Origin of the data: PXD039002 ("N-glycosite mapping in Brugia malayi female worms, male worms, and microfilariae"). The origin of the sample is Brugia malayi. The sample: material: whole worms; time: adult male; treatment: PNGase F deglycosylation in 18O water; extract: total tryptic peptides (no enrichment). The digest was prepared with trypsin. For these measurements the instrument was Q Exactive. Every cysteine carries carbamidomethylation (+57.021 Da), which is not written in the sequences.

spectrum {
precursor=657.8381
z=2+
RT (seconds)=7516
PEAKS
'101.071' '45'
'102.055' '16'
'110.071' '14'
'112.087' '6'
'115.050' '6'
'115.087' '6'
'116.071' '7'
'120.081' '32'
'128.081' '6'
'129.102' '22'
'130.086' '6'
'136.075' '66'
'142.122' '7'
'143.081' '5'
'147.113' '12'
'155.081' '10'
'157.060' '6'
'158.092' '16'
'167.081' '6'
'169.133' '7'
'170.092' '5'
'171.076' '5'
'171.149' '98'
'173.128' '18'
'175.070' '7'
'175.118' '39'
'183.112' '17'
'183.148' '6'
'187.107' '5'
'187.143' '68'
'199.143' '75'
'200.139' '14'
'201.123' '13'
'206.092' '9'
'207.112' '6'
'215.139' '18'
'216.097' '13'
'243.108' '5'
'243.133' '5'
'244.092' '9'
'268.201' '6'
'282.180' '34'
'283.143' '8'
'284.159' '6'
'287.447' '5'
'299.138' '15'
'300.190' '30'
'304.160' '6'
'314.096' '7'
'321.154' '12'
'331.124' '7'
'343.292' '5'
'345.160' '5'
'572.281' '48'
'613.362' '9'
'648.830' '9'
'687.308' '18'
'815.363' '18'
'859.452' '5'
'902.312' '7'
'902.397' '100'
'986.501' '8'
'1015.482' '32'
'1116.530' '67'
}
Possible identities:
#1 VVTISQDSFYR (very high, 99%)
PTMs: none | Elemental formula: C59H91N15O19 | Error: +0.1 ppm | Share of listed intensity explained: 76% | Precursor neutral mass: 1313.662 Da | Stretches of unproven order: S8-Y10
Peak labels:
imm Q	101.071
imm R-NH3	112.087
imm F	120.081
imm Y	136.075
y(1)-NH3+	158.092
a(2)+	171.149
int(VT-CO)	173.128
y(1)+	175.118
int(VT-H2O)	183.112
int(TI-CO)	187.143
b(2)+	199.143
int(VT)	201.123
int(TI)	215.139
int(SQ)	216.097
int(QD)	244.092
b(3)-H2O+	282.180
b(3)+	300.190
y(2)-NH3+	321.154
int(SQD)	331.124
y(4)+	572.281
parent-H2O++	648.830
y(5)+	687.308
y(6)+	815.363
y(7)+	902.397
y(8)+	1015.482
y(9)+	1116.530